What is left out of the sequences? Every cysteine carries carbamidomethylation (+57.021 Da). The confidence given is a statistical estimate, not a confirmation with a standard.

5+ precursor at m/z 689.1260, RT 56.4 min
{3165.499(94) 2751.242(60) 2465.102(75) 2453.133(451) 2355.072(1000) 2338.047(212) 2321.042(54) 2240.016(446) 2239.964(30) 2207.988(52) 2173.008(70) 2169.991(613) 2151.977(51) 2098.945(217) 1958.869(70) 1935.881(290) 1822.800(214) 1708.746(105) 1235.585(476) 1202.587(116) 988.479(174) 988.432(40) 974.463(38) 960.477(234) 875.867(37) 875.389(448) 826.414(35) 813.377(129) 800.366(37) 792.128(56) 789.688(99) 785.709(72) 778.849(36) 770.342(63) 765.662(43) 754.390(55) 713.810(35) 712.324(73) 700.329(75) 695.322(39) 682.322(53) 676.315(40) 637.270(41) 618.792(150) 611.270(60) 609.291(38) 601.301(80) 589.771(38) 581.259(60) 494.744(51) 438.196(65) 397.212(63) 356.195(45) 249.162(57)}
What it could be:
  YLTHSSEGIVNAAYLNDKDDHREGFPDYSK 0.90
Modifications: none | Formula: C151H221N41O52 | Calculated mass: 3440.5909 Da | Error: +0.8 ppm | Explained intensity: 65% | Bond coverage: 14 of 29 | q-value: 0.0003 | Neutral mass: 3440.594 Da | Order not fixed by the main ion series: Y1-L2, T3-G8, D17-D20, H21-E23, G24-F25, P26-D27, Y28-K30
Identified fragments: 249.162: a2, 356.195: int VNAA, 397.212: y3, 438.196: b8 2+, 494.744: b9 2+, 601.301: b11 2+, 609.291: y5, 700.329: y17 3+, 800.366: b7-H2O, 813.377: y7, 875.389: b8, 960.477: a9, 988.479: b9, 1235.585: y10, 1708.746: y14, 1822.800: y15, 1935.881: y16, 2098.945: y17, 2151.977: y18-H2O, 2169.991: y18, 2338.047: y20-NH3, 2355.072: y20, 3165.499: y28

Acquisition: The proteins underwent trypsin digestion. Mass spectrometer used: timsTOF HT.